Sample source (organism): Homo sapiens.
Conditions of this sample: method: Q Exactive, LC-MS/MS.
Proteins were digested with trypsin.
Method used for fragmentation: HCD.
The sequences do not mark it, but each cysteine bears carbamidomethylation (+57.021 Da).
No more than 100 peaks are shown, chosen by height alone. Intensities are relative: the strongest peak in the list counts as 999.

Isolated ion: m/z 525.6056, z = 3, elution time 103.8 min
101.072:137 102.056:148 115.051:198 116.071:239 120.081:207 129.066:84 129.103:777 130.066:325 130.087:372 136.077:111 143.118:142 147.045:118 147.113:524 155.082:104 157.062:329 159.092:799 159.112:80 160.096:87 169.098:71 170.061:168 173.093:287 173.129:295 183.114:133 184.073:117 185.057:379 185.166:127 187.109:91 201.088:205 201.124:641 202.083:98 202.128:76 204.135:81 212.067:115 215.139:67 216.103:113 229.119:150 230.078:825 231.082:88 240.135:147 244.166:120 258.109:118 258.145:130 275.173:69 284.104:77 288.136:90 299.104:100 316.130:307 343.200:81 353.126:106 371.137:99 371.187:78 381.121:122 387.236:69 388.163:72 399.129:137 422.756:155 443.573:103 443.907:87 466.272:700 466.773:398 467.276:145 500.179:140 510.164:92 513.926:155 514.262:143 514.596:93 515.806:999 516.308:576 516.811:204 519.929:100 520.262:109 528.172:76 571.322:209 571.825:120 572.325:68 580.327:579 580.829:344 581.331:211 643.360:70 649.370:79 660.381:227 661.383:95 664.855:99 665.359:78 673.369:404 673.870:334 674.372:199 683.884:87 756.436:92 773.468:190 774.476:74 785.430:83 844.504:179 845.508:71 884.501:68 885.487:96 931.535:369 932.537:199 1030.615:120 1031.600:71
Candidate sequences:
#1 NN(+0.98)WEVSALSRAAQK (80%)
#2 N(+0.98)NWEVSALSRAAQK (20%)
Too few site-determining ions to place the modification firmly.
From protein: DNA-dependent protein kinase catalytic subunit (PRKDC, P78527)
Species: Homo sapiens
Precursor neutral mass: 1573.795 Da
Fragment annotation, assuming the first: 101.07 (Q immonium) | 102.06 (E immonium) | 129.10 (y1-H2O) | 130.09 (y1-NH3) | 147.11 (y1) | 159.09 (W immonium) | 159.11 (internal-VS-CO) | 160.10 (W immonium M+1) | 169.10 (internal-VS-H2O) | 173.13 (internal-LS-CO) | 183.11 (internal-LS-H2O) | 187.11 (internal-VS) | 201.12 (internal-LS) | 202.08 (a2) | 202.13 (internal-LS M+1) | 212.07 (b2-H2O) | 229.12 (internal-EV) | 230.08 (b2) | 231.08 (b2 M+1) | 258.15 (y2-NH3) | 275.17 (y2) | 288.14 (internal-WE-CO) | 316.13 (internal-WE) | 387.24 (y7^2) | 388.16 (a3) | 399.13 (b3-NH3) | 422.76 (y8^2) | 466.27 (y9^2) | 466.77 (y9^2 M+1) | 467.28 (y9^2 M+2) | 515.81 (y10^2) | 516.31 (y10^2 M+1) | 516.81 (y10^2 M+2) | 519.93 (precursor-NH3^3) | 520.26 (precursor-NH3^3 M+1) | 528.17 (b4-NH3) | 571.32 (y11-H2O^2) | 571.83 (y11-H2O^2 M+1) | 572.33 (y11-H2O^2 M+2) | 580.33 (y11^2) | 580.83 (y11^2 M+1) | 581.33 (y11^2 M+2) | 643.36 (y6-NH3) | 660.38 (y6) | 661.38 (y6 M+1) | 664.86 (y12-NH3^2) | 665.36 (y12-NH3^2 M+1) | 673.37 (y12^2) | 673.87 (y12^2 M+1) | 674.37 (y12^2 M+2) | 756.44 (y7-NH3) | 773.47 (y7) | 774.48 (y7 M+1) | 844.50 (y8) | 845.51 (y8 M+1) | 931.54 (y9) | 932.54 (y9 M+1)